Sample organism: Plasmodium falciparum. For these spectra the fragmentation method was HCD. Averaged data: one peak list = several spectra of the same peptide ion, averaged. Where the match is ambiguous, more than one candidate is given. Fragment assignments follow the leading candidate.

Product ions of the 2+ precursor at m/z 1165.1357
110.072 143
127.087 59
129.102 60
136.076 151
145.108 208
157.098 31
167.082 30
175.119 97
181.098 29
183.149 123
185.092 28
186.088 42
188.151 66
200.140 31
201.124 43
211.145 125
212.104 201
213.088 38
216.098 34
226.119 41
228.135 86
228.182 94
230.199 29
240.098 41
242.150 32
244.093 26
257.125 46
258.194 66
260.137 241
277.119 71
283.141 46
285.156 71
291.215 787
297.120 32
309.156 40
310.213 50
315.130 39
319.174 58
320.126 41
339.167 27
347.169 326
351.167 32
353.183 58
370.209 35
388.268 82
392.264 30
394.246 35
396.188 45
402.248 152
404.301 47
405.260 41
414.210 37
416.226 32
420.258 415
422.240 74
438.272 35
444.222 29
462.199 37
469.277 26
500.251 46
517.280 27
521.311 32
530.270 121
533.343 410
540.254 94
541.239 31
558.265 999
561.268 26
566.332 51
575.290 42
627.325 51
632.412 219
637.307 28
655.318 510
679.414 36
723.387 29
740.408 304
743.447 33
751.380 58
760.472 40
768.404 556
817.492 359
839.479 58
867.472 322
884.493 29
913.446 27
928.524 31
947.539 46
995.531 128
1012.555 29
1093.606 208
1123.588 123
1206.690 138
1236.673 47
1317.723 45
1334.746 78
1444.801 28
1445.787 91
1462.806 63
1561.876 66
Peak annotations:
145.108  whole tag
157.098  int. SP-CO
167.082  int. SP-H2O
183.149  int. PI-CO
185.092  int. SP
186.088  int. GQ
200.140  int. VQ-CO
211.145  int. PI
212.104  int. PN
228.135  int. VQ
242.150  int. QL
257.125  int. QQ
260.137  b1
277.119  int. FE
285.156  int. GQV
291.215  y1
297.120  int. EGQ-H2O
309.156  int. PNP
310.213  int. PIV
315.130  int. EGQ
319.174  a2
347.169  b2
370.209  int. QQL
396.188  int. SPNP
402.248  y2-H2O
416.226  a3
420.258  y2
422.240  int. PNPI
438.272  int. PIVQ
444.222  b3
462.199  int. FEGQ
469.277  int. IVQQ
517.280  int. QQLF
521.311  int. PNPIV
530.270  a4
533.343  y3
540.254  b4-H2O
541.239  b4-NH3
558.265  b4
566.332  int. PIVQQ
627.325  a5
632.412  y4
637.307  b5-H2O
655.318  b5
679.414  int. PIVQQL
723.387  y11-NH3++
740.408  a6
743.447  y5-NH3
751.380  b6-NH3
760.472  y5
768.404  b6
817.492  y6
839.479  a7
867.472  b7
928.524  y7-H2O
995.531  b8
1093.606  y8
1123.588  b9
1206.690  y9
1236.673  b10
1317.723  y10-NH3
1334.746  y10
1444.801  y11-H2O
1445.787  y11-NH3
1462.806  y11
1561.876  y12
Top hit: (itraq4)-DSPNPIVQQLFEGQVIEK(itraq4), probability 0.99
Modified residues: an iTRAQ 4-plex tag on the N-terminus and an iTRAQ 4-plex tag on K18